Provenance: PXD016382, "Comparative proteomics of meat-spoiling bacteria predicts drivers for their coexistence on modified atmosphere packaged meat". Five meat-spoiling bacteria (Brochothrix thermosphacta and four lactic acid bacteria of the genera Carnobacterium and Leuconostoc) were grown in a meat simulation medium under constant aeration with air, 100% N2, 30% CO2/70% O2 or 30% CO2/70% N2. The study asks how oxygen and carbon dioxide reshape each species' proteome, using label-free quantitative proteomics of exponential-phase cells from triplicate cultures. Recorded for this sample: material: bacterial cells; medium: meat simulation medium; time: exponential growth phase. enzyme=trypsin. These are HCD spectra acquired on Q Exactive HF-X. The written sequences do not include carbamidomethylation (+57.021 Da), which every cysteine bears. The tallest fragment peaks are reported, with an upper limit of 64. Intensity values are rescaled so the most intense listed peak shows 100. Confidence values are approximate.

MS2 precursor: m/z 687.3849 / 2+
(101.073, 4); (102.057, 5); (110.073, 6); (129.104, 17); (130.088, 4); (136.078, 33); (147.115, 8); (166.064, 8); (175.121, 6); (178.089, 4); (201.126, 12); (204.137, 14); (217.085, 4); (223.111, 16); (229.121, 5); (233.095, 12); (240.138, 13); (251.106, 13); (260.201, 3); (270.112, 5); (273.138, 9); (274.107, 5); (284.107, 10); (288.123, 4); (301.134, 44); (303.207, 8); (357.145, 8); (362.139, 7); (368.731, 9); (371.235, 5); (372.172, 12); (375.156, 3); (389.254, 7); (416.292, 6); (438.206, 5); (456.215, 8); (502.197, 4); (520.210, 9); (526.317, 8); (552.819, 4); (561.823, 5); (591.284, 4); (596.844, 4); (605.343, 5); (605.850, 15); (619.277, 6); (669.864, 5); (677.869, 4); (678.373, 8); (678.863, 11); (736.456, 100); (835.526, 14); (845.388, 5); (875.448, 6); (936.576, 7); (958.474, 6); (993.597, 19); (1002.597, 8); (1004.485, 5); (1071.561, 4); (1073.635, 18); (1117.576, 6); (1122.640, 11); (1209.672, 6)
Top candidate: YHATDGTVILVGK, 99%
Formula: C62H100N16O19; Precursor mass error: +14.7 ppm; Share of listed intensity explained: 39%; Source protein: Rqc2 homolog RqcH (rqcH, A0A2R8A0A1); Location: 451-463; Order not fixed by the main ion series: T4-V8
Labelled peaks: 110.073 (imm. H), 129.104 (y1-H2O), 130.088 (y1-NH3), 136.078 (imm. Y), 147.115 (y1), 204.137 (y2), 270.112 (int ATD-H2O), 273.138 (a2), 274.107 (int TDG), 288.123 (int ATD), 301.134 (b2), 303.207 (y3), 371.235 (int GTVI), 372.172 (b3), 375.156 (int TDGT), 416.292 (y4), 596.844 (y12-H2O 2+), 605.850 (y12 2+), 678.373 (precursor-H2O 2+), 845.388 (b8), 958.474 (b9), 1002.597 (y10), 1071.561 (b10), 1073.635 (y11)